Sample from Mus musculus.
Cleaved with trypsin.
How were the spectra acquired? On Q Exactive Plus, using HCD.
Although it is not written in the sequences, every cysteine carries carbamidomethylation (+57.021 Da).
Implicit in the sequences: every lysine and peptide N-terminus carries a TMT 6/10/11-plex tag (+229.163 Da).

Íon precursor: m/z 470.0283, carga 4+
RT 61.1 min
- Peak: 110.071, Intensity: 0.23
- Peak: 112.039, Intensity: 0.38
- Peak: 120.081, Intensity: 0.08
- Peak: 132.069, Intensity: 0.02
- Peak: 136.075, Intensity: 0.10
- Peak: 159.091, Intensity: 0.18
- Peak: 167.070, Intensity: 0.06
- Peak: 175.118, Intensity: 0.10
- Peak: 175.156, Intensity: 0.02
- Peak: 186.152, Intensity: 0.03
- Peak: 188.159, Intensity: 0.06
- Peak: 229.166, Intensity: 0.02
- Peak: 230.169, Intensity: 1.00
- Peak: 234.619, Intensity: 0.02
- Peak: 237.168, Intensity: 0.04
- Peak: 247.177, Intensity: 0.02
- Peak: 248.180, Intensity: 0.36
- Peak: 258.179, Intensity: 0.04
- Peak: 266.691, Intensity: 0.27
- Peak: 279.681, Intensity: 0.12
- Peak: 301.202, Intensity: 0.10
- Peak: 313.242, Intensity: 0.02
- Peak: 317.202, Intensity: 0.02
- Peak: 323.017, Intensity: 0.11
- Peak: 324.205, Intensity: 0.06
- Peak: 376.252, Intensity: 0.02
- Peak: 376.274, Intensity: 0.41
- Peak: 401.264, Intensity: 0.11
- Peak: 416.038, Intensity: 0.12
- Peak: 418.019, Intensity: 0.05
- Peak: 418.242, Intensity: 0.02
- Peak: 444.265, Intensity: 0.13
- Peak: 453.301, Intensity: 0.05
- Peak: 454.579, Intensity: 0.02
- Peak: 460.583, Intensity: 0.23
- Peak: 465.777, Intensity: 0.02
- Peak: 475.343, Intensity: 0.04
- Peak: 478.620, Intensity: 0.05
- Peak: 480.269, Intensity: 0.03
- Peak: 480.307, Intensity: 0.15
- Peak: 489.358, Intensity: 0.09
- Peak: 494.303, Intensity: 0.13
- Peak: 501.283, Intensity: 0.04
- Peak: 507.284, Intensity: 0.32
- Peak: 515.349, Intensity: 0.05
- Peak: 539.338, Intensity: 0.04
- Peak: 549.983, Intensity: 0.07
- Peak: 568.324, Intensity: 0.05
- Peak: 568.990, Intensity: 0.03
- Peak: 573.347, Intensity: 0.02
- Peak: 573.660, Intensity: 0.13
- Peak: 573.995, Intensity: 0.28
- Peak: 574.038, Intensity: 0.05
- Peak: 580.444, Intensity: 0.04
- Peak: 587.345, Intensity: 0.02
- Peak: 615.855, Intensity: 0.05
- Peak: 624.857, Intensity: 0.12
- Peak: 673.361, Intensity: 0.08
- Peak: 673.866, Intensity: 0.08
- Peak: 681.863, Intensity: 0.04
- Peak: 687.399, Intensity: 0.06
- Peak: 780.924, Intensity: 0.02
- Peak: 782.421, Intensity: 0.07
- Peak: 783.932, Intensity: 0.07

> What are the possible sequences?
VDKWWGN[Deamidated]RK
Posterior probability: 95%

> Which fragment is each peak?
159.09 (imm W); 230.17 (tag ion); 258.18 (y2-NH3++); 266.69 (y2++); 324.21 (y3++); 376.27 (y1); 401.26 (b3++); 444.27 (b2); 465.78 (precursor-NH3++++); 478.62 (y7+++); 494.30 (b4++); 501.28 (b8+++); 515.35 (y2-NH3); 587.35 (b5++); 615.86 (b6++); 673.36 (b7++); 673.87 (b7++ isotope); 687.40 (y4-NH3)

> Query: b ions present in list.
b2, b3, b4, b5, b6, b7 and b8.

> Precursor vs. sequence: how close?
Referenced to the computed m/z of 470.0305, the error is -4.6 ppm.

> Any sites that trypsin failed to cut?
2 found, after K3 and R8.

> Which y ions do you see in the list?
y1, y2, y3 and y7.